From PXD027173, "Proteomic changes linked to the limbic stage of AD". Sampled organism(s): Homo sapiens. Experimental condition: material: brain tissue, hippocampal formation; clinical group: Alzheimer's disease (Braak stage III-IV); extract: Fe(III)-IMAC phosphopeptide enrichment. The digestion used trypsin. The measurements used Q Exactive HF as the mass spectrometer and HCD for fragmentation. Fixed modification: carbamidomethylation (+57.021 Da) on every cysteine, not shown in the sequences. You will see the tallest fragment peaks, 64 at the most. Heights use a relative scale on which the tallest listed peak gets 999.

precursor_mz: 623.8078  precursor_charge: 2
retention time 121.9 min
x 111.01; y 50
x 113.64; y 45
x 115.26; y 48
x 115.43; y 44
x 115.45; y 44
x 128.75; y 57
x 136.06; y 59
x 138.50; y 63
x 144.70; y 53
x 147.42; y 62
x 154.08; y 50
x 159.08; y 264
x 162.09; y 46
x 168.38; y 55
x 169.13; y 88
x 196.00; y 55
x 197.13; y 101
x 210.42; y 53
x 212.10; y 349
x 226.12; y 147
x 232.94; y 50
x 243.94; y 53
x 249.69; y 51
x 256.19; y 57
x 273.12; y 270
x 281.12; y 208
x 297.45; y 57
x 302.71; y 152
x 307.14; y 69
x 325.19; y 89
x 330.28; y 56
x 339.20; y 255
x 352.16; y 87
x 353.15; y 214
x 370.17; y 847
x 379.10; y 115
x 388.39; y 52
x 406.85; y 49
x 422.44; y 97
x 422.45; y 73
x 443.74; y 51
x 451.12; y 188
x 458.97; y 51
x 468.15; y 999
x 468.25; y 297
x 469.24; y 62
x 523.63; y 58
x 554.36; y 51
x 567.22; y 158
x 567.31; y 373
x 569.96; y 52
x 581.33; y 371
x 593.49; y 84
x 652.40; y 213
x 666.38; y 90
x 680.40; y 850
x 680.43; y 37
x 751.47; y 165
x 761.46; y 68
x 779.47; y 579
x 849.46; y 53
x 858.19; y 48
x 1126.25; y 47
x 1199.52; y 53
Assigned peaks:
y(4)+ 468.15
y(5)+ +V 567.22
b(2)+ +VP 197.13
b(3)+ +Q 325.19
b(5)+ +LE 567.31
b(6)+ +I 680.40
b(7)+ +V 779.47
y(2)-H3PO4+ 159.08
y(3)-H3PO4+ 273.12
y(4)-H3PO4+ 370.17
y(4)-NH3+ 451.12
y(5)-H3PO4+ 469.24
b(7)-H2O+ 761.46
a(2)+ 169.13
a(6)+ 652.40
a(7)+ 751.47
int(PN) 212.10
int(PQ) 226.12
int(PQL) 339.20
int(PNS[Phospho]) 379.10
int(PQLE) 468.25
int(PQLEI) 581.33
Candidate: VPQLEIVPNS[Phospho]A
Posterior probability: 0.99
Not ruled out: n/a
Modifications: phosphorylation on S10
Molecular formula: C52H88N13O20P
Intensity explained: 71%
Bonds covered: 5 of 10
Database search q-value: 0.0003
Organism: Bos taurus
Precursor neutral mass: 1245.601 Da